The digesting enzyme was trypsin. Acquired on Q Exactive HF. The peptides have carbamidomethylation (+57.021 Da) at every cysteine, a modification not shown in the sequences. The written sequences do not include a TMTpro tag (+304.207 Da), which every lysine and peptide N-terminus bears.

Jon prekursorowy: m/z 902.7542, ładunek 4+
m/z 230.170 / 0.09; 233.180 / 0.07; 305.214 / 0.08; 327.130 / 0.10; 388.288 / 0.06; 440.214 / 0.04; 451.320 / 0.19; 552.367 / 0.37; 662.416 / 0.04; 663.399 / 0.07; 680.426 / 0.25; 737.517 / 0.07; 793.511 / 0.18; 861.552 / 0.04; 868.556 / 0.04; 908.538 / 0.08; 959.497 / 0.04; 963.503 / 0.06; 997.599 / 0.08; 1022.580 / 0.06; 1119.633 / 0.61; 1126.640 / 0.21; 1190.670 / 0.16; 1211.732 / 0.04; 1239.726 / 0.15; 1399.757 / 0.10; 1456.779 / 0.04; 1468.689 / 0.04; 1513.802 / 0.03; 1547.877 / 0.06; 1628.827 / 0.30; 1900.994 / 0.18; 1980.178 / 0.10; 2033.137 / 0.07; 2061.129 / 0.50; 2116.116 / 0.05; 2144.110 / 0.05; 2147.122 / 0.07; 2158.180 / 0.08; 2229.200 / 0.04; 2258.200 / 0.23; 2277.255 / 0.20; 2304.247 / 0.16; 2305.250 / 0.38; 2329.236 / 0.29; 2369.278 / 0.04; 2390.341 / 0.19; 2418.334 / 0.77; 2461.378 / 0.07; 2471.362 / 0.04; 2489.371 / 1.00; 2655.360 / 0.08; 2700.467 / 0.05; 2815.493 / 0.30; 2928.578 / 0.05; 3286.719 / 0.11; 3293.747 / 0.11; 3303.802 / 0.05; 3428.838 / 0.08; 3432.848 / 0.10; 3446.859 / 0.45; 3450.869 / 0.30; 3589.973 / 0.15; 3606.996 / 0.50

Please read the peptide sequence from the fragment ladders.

Precursor at m/z 902.7542 and 4+, hence neutral mass 3606.988 Da.

y ladder, starting at 19.018 for water plus a proton, read from the C-terminus:
y1 451.320: +432.302 = K(+304.21)
y2 552.367: +101.047 = T
y3 680.426: +128.059 = Q
y4 793.511: +113.085 = L/I
y5 908.538: +115.027 = D
y6 1022.580: +114.042 = N
y7 1119.633: +97.053 = P
y8 1190.670: +71.037 = A
y ion 1547.877: +357.207 = a gap (residues unknown)
y ion 1980.178: +432.301 = K(+304.21)
y ion 2369.278: +389.100 = a gap (residues unknown)
Mass difference, last y ion to MH+: 1238.72 = a gap (residues unknown)

Stepping through the b ions from the N-terminus, beginning from a proton (1.007):
b1 737.517: +736.510 = K(+304.21) with the terminal +304.21
b2 868.556: +131.039 = M
b3 997.599: +129.043 = E
b4 1126.640: +129.041 = E
b5 1239.726: +113.086 = L/I
b6 1399.757: +160.031 = C(+57.02)
b7 1456.779: +57.022 = G
b8 1513.802: +57.023 = G
b9 1628.827: +115.025 = D
b10 2061.129: +432.302 = K(+304.21)
b11 2158.180: +97.051 = P
b12 2305.250: +147.070 = F
b13 2418.334: +113.084 = L/I
b14 2489.371: +71.037 = A
b16 2700.467: +211.096 = a gap that fits N + P (order open)
b17 2815.493: +115.026 = D
b18 2928.578: +113.085 = L/I
Last b ion to MH+ minus water: 661.41 = a gap (residues unknown)

Matched to KMEEICGGDKPFLAPNDLQTK, 3606.990 Da calc. The steps do not tell L from I, so the letters chosen there are not shown by the ladders.

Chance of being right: 99%
Assigned peaks:
305.214  tag ion
327.130  internal PND
440.214  internal PNDL
451.320  y(1)
552.367  y(2)
662.416  y(3)-H2O
663.399  y(3)-NH3
680.426  y(3)
737.517  b(1)
793.511  y(4)
868.556  b(2)
908.538  y(5)
997.599  b(3)
1022.580  y(6)
1119.633  y(7)
1126.640  b(4)
1190.670  y(8)
1211.732  a(5)
1239.726  b(5)
1399.757  b(6)
1456.779  b(7)
1513.802  b(8)
1547.877  y(11)
1628.827  b(9)
1980.178  y(12)
2033.137  a(10)
2061.129  b(10)
2158.180  b(11)
2277.255  a(12)
2305.250  b(12)
2369.278  y(16)
2390.341  a(13)
2418.334  b(13)
2461.378  a(14)
2471.362  b(14)-H2O
2489.371  b(14)
2700.467  b(16)
2815.493  b(17)
2928.578  b(18)